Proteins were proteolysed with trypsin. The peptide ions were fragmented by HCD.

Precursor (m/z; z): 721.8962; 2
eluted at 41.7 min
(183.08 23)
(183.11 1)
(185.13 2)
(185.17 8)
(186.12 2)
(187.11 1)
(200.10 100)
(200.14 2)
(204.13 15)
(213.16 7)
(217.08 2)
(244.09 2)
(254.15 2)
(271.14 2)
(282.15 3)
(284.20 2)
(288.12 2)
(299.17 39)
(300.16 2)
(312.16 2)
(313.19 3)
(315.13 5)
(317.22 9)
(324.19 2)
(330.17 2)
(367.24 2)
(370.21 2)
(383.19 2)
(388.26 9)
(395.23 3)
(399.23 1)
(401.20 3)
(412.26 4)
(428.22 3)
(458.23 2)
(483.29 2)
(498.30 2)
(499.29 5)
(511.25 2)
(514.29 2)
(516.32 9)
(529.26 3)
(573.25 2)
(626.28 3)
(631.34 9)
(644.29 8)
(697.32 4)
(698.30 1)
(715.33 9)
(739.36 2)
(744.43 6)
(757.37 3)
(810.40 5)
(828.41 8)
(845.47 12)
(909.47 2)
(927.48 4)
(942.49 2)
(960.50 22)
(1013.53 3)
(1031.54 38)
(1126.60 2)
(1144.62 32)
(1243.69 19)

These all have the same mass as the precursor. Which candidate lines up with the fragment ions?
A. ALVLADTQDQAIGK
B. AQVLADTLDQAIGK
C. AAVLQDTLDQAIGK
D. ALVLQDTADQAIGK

Chosen: B (AQVLADTLDQAIGK).

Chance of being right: 99%
Peak labels:
204.13 y2
317.22 y3
388.26 y4
516.32 y5
631.34 y6
744.43 y7
845.47 y8
960.50 y9
1031.54 y10
1144.62 y11
1243.69 y12
200.10 b2
299.17 b3
412.26 b4
483.29 b5
927.48 b9
186.12 y2-H2O
187.11 y2-NH3
499.29 y5-NH3
942.49 y9-H2O
1013.53 y10-H2O
183.08 b2-NH3
282.15 b3-NH3
395.23 b4-NH3
909.47 b9-H2O
185.13 int LA
185.17 int VL-CO
213.16 int VL
217.08 int DT
244.09 int DQ
284.20 int VLA
288.12 int ADT
300.16 int LAD
312.16 int DTL-H2O
313.19 int QAI
315.13 int DQA
330.17 int DTL
370.21 int QAIG
399.23 int VLAD
401.20 int LADT
428.22 int LDQA
458.23 int TLDQ